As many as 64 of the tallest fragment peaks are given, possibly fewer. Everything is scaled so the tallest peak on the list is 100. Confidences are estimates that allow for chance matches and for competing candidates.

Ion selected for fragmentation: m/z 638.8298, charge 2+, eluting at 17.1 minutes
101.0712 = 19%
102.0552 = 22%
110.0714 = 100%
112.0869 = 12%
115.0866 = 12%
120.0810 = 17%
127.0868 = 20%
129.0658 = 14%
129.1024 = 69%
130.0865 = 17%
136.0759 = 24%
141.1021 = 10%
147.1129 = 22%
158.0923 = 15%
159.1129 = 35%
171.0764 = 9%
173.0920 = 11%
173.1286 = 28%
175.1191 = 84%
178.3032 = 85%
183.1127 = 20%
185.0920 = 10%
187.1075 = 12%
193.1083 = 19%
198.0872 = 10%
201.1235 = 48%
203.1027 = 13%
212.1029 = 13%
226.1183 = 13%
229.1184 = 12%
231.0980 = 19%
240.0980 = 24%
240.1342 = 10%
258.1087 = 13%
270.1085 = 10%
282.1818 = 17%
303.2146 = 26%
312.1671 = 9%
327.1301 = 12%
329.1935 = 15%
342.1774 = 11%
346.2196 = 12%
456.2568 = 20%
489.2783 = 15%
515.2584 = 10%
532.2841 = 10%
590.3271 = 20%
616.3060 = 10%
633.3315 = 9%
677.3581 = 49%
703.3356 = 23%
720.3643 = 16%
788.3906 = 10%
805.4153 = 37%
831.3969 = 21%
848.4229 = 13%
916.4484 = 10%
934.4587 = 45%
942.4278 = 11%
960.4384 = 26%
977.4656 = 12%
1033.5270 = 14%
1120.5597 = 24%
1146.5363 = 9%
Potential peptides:
* ISVEQSTGEK[+43.0058]R (prob. 0.90)
Calculated mass: 1275.6419 Da
Mass error: +2.5 ppm
Share of listed intensity explained: 33%
Observed mass: 1275.645 Da
Residues whose order the peaks leave open: I1-S2, G8-E9
What each peak is:
- Q immonium, 101.07
- E immonium, 102.06
- R-NH3 immonium, 112.09
- y_1-NH3, 158.09
- a_2, 173.13
- y_1, 175.12
- b_2-H2O, 183.11
- b_2, 201.12
- b_3-H2O, 282.18
- y_2-NH3, 329.19
- y_2, 346.22
- y_4-NH3, 515.26
- y_4, 532.28
- y_5-NH3, 616.31
- y_5, 633.33
- y_6-NH3, 703.34
- y_6, 720.36
- y_7-NH3, 831.40
- y_7, 848.42
- y_8-NH3, 960.44
- y_8, 977.47
- y_10-NH3, 1146.54

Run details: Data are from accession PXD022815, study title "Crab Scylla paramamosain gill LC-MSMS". Sample origin: Scylla paramamosain. Proteolysis: trypsin. The mass spectrometer used was Orbitrap Fusion Lumos, with HCD as the fragmentation method.